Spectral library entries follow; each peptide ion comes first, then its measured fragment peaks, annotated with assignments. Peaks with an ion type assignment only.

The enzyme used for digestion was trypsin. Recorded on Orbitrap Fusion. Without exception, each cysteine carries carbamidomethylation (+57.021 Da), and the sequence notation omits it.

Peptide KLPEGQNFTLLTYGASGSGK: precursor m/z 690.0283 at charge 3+
1. mz 120.0808 intens 34 = imm. F
2. mz 129.1022 intens 85 = y1-18
3. mz 136.0757 intens 34 = imm. Y
4. mz 147.1124 intens 10 = y1
5. mz 186.1228 intens 9 = y2-18
6. mz 187.1439 intens 11 = int TL-28
7. mz 199.1073 intens 10 = int PE-28
8. mz 204.1345 intens 12 = y2
9. mz 215.1385 intens 13 = int TL
10. mz 227.1021 intens 14 = int PE
11. mz 242.1851 intens 13 = b2
12. mz 291.1663 intens 18 = y3
13. mz 322.1392 intens 8 = int TYG
14. mz 348.1875 intens 22 = y4
15. mz 412.1825 intens 10 = int PEGQ
16. mz 435.2209 intens 33 = y5
17. mz 499.2617 intens 8 = b9-18(2+)
18. mz 506.2551 intens 30 = y6
19. mz 526.2250 intens 11 = int PEGQN
20. mz 563.2779 intens 100 = y7
21. mz 673.2943 intens 20 = int PEGQNF
22. mz 726.3412 intens 80 = y8
23. mz 750.3787 intens 8 = b7-17
24. mz 767.4025 intens 16 = b7
25. mz 827.3881 intens 81 = y9
26. mz 897.4349 intens 7 = b8-17
27. mz 922.4656 intens 9 = y10-18
28. mz 940.4733 intens 32 = y10
29. mz 997.5132 intens 18 = b9-18
30. mz 1015.5215 intens 19 = b9
31. mz 1053.5592 intens 14 = y11
32. mz 1128.5980 intens 29 = b10
Probability: 0.99

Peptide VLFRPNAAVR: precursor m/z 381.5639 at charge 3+
1. mz 120.0807 intens 33 = imm. F
2. mz 158.0919 intens 16 = y1-17
3. mz 175.1187 intens 58 = y1
4. mz 185.1645 intens 55 = a2
5. mz 213.1592 intens 7 = b2
6. mz 257.1603 intens 13 = y2-17
7. mz 274.1873 intens 8 = y2
8. mz 283.1410 intens 7 = int PNA
9. mz 304.1761 intens 15 = int FR
10. mz 392.2323 intens 14 = y7(2+)
11. mz 417.2610 intens 9 = int LFR
12. mz 465.7662 intens 100 = y8(2+)
13. mz 522.3084 intens 56 = y9(2+)
14. mz 530.3031 intens 9 = y5
15. mz 610.3311 intens 10 = y6-17
16. mz 627.3566 intens 85 = y6
17. mz 766.4287 intens 13 = y7-17
Probability: 0.99

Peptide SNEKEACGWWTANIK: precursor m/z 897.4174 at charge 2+
1. mz 129.1019 intens 100 = y1-18
2. mz 130.0860 intens 37 = y1-17
3. mz 147.1125 intens 53 = y1
4. mz 159.0918 intens 42 = imm. W
5. mz 202.0819 intens 66 = b2
6. mz 287.1339 intens 32 = int TAN
7. mz 314.0975 intens 24 = b3-17
8. mz 331.1243 intens 37 = b3
9. mz 374.2403 intens 49 = y3
10. mz 404.1399 intens 31 = int CGW
11. mz 445.2766 intens 58 = y4
12. mz 546.3246 intens 98 = y5
13. mz 588.2600 intens 77 = b5
14. mz 659.2971 intens 31 = b6
15. mz 732.3536 intens 55 = y12(2+)
16. mz 975.5074 intens 73 = y8
17. mz 1135.5363 intens 39 = y9
18. mz 1206.5751 intens 71 = y10
19. mz 1335.6123 intens 82 = y11
Probability: 0.99

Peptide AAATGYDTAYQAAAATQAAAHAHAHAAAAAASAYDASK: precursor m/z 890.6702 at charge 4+
1. mz 136.0756 intens 49 = imm. Y
2. mz 143.0814 intens 100 = b2
3. mz 145.0969 intens 19 = int AT-28
4. mz 173.0919 intens 32 = int AT
5. mz 200.1025 intens 17 = int QA
6. mz 212.1028 intens 19 = int TQ-18
7. mz 214.1185 intens 72 = b3
8. mz 230.1132 intens 24 = int TQ
9. mz 234.1444 intens 17 = y2
10. mz 270.1085 intens 17 = int DTA-18
11. mz 288.1185 intens 21 = int DTA
12. mz 292.1282 intens 36 = int YQ
13. mz 305.1815 intens 20 = y3
14. mz 315.1653 intens 35 = b4
15. mz 354.1762 intens 23 = b5-18
16. mz 372.1877 intens 19 = b5
17. mz 420.2074 intens 23 = y4
18. mz 434.2014 intens 19 = int AYQA
19. mz 437.1662 intens 22 = int TGYD
20. mz 517.2403 intens 22 = b6-18
21. mz 650.2786 intens 19 = b7
22. mz 741.3383 intens 34 = y7
23. mz 792.3757 intens 18 = y17(2+)
24. mz 859.0856 intens 16 = y28(3+)
25. mz 859.4171 intens 28 = y28(3+) iso1
26. mz 860.9133 intens 17 = y18(2+)
27. mz 883.4153 intens 25 = y9
28. mz 896.4289 intens 17 = y19(2+)
29. mz 896.9315 intens 24 = y19(2+) iso1
30. mz 913.4344 intens 28 = y29(3+)
31. mz 931.9464 intens 54 = y20(2+)
32. mz 937.1132 intens 18 = y30(3+)
33. mz 954.4524 intens 32 = y10
34. mz 967.4688 intens 53 = y21(2+)
35. mz 1009.1431 intens 29 = y32(3+)
36. mz 1022.9862 intens 29 = y22-17(2+)
37. mz 1025.4926 intens 31 = y11
38. mz 1031.4999 intens 35 = y22(2+)
39. mz 1082.0210 intens 72 = y23(2+)
40. mz 1096.5315 intens 30 = y12
41. mz 1117.5385 intens 83 = y24(2+)
42. mz 1153.0553 intens 82 = y25(2+)
43. mz 1167.5610 intens 27 = y13
44. mz 1188.5702 intens 82 = y26(2+)
45. mz 1224.0924 intens 74 = y27(2+)
46. mz 1279.6124 intens 29 = y28-17(2+)
47. mz 1288.1261 intens 27 = y28(2+)
48. mz 1288.6287 intens 46 = y28(2+) iso1
Probability: 0.99